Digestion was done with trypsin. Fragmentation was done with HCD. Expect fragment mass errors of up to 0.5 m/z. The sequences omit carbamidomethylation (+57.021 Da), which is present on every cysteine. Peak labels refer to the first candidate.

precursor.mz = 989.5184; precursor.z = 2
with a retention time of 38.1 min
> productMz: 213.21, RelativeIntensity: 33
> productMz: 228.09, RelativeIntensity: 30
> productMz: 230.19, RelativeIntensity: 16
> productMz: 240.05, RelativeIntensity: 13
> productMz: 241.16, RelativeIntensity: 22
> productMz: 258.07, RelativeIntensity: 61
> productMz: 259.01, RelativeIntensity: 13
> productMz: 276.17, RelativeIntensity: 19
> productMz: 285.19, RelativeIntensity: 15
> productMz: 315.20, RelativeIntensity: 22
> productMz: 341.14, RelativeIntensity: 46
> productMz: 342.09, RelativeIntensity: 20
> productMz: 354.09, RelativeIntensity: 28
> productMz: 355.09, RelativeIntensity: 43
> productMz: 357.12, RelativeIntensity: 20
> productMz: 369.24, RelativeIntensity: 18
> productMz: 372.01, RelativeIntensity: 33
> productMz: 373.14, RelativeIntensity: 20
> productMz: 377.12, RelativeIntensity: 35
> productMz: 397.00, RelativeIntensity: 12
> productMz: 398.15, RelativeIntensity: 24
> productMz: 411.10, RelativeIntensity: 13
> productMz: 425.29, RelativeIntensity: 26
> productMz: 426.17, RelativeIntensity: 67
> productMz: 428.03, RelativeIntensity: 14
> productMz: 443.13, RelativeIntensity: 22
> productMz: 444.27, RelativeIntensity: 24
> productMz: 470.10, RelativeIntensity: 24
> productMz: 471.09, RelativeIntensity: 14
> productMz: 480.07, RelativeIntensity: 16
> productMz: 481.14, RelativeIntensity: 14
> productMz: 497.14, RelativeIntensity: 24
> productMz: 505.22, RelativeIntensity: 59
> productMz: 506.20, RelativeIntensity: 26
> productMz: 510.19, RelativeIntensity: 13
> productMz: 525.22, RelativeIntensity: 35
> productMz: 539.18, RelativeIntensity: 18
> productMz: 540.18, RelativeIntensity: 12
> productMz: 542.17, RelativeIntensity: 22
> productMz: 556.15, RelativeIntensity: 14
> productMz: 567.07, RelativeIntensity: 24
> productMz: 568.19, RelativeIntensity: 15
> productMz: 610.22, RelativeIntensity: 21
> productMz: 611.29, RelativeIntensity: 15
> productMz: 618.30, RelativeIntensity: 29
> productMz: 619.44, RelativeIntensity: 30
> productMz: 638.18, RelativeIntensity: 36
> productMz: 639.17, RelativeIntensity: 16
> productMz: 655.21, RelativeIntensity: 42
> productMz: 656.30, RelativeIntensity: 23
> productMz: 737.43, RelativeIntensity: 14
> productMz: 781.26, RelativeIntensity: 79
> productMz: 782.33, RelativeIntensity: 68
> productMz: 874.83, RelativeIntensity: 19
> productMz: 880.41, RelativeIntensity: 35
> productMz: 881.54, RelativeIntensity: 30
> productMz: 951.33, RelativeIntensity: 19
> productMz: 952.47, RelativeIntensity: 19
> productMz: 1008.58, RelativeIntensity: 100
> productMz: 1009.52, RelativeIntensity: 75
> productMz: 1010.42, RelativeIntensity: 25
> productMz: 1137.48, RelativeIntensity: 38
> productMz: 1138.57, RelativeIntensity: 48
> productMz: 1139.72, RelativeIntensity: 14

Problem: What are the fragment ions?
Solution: 213.21: b2; 276.17: y2; 341.14: b3; 377.12: y3; 470.10: b4; 505.22: y4; 506.20: y4 iso1; 556.15: a5; 618.30: y5; 638.18: b6-NH3; 639.17: b6-NH3 iso1; 655.21: b6; 656.30: b6 iso1; 781.26: y6; 880.41: y7; 951.33: y8; 1008.58: y9; 1009.52: y9 iso1; 1137.48: y10

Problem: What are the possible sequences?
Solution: LVQENAVSEGAVYIQTTR
Conf.: 99%

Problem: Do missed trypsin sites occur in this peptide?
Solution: No missed sites.

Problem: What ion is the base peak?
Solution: What appears at m/z 1008.58 is y9, namely the last 9 residues (GAVYIQTTR), charge 1+.

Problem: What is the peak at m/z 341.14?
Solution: m/z 341.14 = b3; the first 3 residues (LVQ), charge 1+.

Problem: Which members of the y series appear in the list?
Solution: y2, y3, y4, y5, y6, y7, y8, y9 and y10.